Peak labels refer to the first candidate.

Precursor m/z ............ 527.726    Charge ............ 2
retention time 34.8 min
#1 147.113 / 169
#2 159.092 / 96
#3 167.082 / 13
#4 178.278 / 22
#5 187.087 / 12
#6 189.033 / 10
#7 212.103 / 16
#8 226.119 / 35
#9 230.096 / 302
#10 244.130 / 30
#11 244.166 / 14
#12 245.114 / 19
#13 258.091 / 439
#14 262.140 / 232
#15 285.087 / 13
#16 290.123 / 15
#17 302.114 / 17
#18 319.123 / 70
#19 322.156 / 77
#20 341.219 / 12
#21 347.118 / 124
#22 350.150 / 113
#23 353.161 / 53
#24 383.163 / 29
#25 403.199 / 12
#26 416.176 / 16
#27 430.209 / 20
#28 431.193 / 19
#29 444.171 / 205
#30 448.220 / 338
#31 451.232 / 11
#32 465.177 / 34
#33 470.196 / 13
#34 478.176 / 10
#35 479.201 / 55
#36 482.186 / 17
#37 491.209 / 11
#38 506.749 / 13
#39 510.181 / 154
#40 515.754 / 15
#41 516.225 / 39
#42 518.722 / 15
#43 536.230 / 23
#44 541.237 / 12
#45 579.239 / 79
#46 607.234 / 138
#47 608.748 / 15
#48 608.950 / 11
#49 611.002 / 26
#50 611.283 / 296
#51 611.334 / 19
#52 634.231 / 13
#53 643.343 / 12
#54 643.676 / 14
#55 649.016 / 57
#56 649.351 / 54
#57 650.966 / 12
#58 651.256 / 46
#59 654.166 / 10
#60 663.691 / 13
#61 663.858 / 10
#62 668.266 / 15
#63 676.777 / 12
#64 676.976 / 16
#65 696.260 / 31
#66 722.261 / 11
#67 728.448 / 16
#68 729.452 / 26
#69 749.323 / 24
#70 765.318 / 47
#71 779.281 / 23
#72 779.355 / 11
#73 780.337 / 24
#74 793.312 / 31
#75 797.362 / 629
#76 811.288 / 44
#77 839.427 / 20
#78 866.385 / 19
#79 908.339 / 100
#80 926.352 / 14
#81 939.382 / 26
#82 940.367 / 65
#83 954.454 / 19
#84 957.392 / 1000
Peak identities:
mz,ion
147.113,y1 +K
262.140,y2 +D
448.220,y3 +W
611.283,y4 +Y
797.362,y5 +W
957.392,y6 +C(cam)
479.201,y6++
258.091,b2 +PC(cam)
444.171,b3 +W
607.234,b4 +Y
793.312,b5 +W
908.339,b6 +D
244.130,y2-H2O
245.114,y2-NH3
430.209,y3-H2O
431.193,y3-NH3
779.355,y5-H2O
780.337,y5-NH3
939.382,y6-H2O
940.367,y6-NH3
470.196,y6-H2O++
230.096,a2
416.176,a3
579.239,a4
765.318,a5
518.722,parent-H2O++
302.114,internal WD
319.123,internal C(cam)W-CO
322.156,internal WY-CO
347.118,internal C(cam)W
350.150,internal WY
465.177,internal YWD
510.181,internal C(cam)WY
536.230,internal WYW
651.256,internal WYWD
696.260,internal C(cam)WYW
159.092,W immonium
What it could be:
  PC(cam)WYWDK: 99%
Modifications: carbamidomethylation on C2
Calculated monoisotopic mass: 1053.4378 Da
Matched intensity: 85%
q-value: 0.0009
Measured neutral mass: 1053.437 Da
Residues whose order the peaks leave open: none

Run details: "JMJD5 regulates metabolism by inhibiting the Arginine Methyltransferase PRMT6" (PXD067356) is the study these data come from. Species listed for the study: Homo sapiens and Mus musculus. Sample conditions: genotype: JMJD5 catalytically dead mutant. Enzyme used for proteolysis: trypsin. Which instrument and fragmentation? Orbitrap Fusion Lumos and HCD.